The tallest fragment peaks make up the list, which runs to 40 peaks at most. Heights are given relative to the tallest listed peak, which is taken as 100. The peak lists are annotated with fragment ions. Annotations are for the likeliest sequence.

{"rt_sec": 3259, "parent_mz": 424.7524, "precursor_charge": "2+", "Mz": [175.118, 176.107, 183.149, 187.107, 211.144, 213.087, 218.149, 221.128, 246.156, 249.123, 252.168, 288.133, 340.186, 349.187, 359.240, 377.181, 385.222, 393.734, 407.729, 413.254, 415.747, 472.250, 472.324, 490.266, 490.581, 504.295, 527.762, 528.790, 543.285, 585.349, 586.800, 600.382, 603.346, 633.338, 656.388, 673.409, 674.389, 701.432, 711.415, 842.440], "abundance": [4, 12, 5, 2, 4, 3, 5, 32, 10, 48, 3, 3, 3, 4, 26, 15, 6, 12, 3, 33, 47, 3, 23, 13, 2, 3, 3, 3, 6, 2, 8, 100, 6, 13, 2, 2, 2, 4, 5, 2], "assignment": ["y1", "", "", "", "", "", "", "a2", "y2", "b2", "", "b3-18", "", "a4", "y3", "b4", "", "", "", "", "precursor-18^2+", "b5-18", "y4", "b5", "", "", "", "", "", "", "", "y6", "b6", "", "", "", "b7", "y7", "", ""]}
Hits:
1. FTGAILAR - 99%
PTMs: none | Molecular formula: C39H65N11O10 | Calculated mass: 847.4916 Da | Intensity explained: 71% | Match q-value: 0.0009

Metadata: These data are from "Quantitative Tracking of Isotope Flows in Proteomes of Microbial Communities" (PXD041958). Proteolysis: trypsin. The measurements used LTQ Orbitrap Velos as the mass spectrometer and CID for fragmentation.